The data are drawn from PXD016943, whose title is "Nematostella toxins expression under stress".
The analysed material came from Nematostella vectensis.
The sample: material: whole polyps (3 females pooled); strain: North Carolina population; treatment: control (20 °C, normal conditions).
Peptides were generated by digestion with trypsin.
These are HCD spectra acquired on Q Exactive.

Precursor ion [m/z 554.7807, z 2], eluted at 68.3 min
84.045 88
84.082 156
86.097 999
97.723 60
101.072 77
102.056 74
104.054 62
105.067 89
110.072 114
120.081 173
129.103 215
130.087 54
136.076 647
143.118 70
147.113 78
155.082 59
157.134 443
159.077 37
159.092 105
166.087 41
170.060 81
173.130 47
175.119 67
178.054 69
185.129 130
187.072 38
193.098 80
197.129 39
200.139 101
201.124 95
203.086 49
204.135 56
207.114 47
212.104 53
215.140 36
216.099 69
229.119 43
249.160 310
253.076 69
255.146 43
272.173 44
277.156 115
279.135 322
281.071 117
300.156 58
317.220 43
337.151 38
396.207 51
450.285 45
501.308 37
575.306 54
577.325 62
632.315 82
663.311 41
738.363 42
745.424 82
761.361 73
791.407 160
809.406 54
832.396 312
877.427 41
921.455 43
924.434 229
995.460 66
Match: LYAESSWPR [fairly confident]
Modified residues: none | Formula: C51H73N13O15 | Theoretical neutral mass: 1107.5349 Da | Cleavages seen: 6 of 8 | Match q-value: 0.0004 | Species: Nematostella vectensis | Neutral mass: 1107.547 Da | Residues the ladder does not order: S5-W7
Peak labels: 175.119 = y1 +R; 272.173 = y2 +P; 632.315 = y5 +SSW; 761.361 = y6 +E; 832.396 = y7 +A; 995.460 = y8 +Y; 277.156 = b2 +LY; 255.146 = y2-NH3; 249.160 = a2; 84.045 = imm. E-H2O; 86.097 = imm. L/I; 102.056 = imm. E; 136.076 = imm. Y; 159.092 = imm. W